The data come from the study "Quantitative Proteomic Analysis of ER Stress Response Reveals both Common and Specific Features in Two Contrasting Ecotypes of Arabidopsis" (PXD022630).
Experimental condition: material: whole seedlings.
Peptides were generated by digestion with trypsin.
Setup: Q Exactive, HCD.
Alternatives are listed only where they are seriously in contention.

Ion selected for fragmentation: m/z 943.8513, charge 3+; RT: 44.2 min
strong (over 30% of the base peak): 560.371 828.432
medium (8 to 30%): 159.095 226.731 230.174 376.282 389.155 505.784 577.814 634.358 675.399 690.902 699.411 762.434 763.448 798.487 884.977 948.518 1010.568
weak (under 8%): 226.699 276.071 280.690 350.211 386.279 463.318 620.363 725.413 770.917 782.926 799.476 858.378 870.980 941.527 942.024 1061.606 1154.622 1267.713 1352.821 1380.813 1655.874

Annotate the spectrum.
159.095 Imm-W, 230.174 intact tag, 276.071 internal C(+57.02)D, 280.690 y3²⁺, 350.211 b4²⁺, 376.282 y1, 386.279 b1, 389.155 internal LC(+57.02)D, 463.318 y2, 505.784 b7²⁺, 560.371 y3, 577.814 b9²⁺, 634.358 b10²⁺, 675.399 y4, 690.902 b11²⁺, 699.411 b4, 762.434 y5, 763.448 y5+i, 770.917 b12²⁺, 798.487 b5, 828.432 b13²⁺, 884.977 b14²⁺, 941.527 b15²⁺, 942.024 b15²⁺+i, 948.518 y6, 1010.568 b7, 1061.606 y7, 1154.622 b9, 1267.713 b10, 1655.874 b13

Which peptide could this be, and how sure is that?
(+229.16)-RPTDVPDSGLLC(+57.02)DLLWSDPSK(+229.16)
Confidence: secure

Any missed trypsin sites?
Zero missed sites.

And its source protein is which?
Serine/threonine-protein phosphatase PP1 isozyme 2 (TOPP2, P48482), residues 197 to 217.

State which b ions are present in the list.
b1, b4, b5, b7, b9, b10, b11, b12, b13, b14 and b15.

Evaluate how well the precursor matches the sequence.
The theoretical m/z is 943.8334, which gives an error of +18.9 ppm.